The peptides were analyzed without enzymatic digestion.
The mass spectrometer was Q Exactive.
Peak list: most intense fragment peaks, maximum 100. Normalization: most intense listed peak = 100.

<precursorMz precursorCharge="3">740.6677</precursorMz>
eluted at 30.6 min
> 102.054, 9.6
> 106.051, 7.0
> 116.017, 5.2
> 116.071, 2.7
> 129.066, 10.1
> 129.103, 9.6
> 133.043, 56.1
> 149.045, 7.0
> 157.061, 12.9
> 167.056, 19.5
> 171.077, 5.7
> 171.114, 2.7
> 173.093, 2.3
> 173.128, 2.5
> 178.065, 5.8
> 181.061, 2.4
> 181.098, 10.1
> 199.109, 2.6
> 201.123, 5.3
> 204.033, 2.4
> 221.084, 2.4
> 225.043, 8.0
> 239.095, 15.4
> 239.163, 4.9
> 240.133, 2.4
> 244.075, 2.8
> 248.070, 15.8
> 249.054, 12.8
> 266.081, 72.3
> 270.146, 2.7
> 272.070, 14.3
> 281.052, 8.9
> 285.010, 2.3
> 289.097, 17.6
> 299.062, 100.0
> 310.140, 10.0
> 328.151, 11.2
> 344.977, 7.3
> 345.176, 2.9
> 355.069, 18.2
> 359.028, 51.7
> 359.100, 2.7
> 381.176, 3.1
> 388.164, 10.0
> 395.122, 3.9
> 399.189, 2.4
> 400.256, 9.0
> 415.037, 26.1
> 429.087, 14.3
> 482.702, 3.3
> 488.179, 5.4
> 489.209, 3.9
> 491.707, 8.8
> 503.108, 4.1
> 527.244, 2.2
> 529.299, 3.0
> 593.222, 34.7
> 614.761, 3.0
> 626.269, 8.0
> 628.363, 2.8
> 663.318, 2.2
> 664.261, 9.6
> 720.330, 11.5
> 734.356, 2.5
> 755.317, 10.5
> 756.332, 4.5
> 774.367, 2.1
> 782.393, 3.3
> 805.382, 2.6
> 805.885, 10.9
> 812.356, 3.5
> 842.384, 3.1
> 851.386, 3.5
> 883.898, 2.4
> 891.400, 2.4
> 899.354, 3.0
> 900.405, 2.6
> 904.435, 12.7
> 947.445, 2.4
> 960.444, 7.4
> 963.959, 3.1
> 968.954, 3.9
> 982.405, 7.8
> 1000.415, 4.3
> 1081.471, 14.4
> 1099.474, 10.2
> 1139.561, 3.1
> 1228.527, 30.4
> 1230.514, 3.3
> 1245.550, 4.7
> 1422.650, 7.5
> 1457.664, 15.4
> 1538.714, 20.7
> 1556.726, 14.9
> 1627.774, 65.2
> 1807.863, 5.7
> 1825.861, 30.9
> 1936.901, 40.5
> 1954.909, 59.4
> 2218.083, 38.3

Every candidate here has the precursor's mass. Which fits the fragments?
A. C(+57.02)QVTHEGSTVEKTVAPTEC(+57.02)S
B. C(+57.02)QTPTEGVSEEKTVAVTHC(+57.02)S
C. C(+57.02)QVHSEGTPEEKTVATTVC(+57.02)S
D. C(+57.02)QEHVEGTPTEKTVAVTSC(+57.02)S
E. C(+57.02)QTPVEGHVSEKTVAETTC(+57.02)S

Candidate A: C(+57.02)QVTHEGSTVEKTVAPTEC(+57.02)S. b and y ions matched: 20 for A, 4 for B, 7 for C, 4 for D and 4 for E.

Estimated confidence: 0.99
Ions assigned: {"imm. E": 102.05, "y1": 106.05, "a1": 133.04, "internal-VA": 171.11, "internal-VT-28": 173.13, "internal-PT-18": 181.10, "internal-PT": 199.11, "internal-VT": 201.12, "y2-18": 248.07, "y2": 266.08, "internal-APT": 270.15, "b2-17": 272.07, "b2": 289.10, "internal-PTE-18": 310.14, "internal-PTE": 328.15, "internal-GSTV": 345.18, "b3": 388.16, "y3": 395.12, "internal-APTE": 399.19, "internal-KTVA": 400.26, "internal-PTEC(+57.02)": 488.18, "b4": 489.21, "b9-18^2": 491.71, "y5": 593.22, "b11^2": 614.76, "b5": 626.27, "y6": 664.26, "b13-18^2": 720.33, "b6": 755.32, "b15-18^2": 805.38, "b15-17^2": 805.89, "b8": 899.35, "b17-18^2": 904.44, "b18-18^2": 968.95, "b9-18": 982.41, "b9": 1000.42, "b10-18": 1081.47, "b10": 1099.47, "b11": 1228.53, "b13": 1457.66, "b14-18": 1538.71, "b14": 1556.73, "b15": 1627.77, "b17-18": 1807.86, "b17": 1825.86, "b18-18": 1936.90, "b18": 1954.91}